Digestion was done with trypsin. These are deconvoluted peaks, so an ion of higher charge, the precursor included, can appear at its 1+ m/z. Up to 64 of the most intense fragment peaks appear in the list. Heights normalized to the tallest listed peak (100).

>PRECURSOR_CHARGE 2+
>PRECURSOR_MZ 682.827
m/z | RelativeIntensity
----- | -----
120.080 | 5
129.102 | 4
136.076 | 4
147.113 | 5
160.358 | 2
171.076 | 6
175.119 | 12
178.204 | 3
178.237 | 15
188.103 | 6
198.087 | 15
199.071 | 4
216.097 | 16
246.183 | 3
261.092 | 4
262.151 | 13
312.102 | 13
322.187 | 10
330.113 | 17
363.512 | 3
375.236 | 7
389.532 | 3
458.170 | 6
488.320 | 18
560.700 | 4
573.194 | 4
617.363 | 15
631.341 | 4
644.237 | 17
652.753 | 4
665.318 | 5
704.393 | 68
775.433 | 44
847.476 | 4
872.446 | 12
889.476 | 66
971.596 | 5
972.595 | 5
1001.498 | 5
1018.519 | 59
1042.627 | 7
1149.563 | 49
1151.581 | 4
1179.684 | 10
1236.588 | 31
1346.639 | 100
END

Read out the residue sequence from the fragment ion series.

The neutral mass of the precursor (m/z 682.827, 2+) is 1363.639 Da.

We read the y series from the C-terminus, starting from water plus a proton (19.018):
y1 175.119: +156.101 = R
y2 262.151: +87.032 = S
y3 375.236: +113.085 = L/I
y4 488.320: +113.084 = L/I
y5 617.363: +129.043 = E
y6 704.393: +87.030 = S
y7 775.433: +71.040 = A
y8 889.476: +114.043 = N
y9 1018.519: +129.043 = E
y10 1149.563: +131.044 = M
y11 1236.588: +87.025 = S
How far from the last y ion to MH+? 128.06 = Q

For the matched peptide, QSMENASELLSR, the calculated mass is 1363.640 Da. The steps do not tell L from I, so the letters chosen there are not shown by the ladders.

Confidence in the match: 0.99
Marked peaks: 175.119 y1; 262.151 y2; 375.236 y3; 488.320 y4; 617.363 y5; 704.393 y6; 775.433 y7; 889.476 y8; 1018.519 y9; 1149.563 y10; 1236.588 y11; 216.097 b2; 872.446 y8-17; 1001.498 y9-17; 198.087 b2-18; 199.071 b2-17; 330.113 b3-17; 458.170 b4-18; 573.194 b5-17; 644.237 b6-17; 188.103 a2; 261.092 ME internal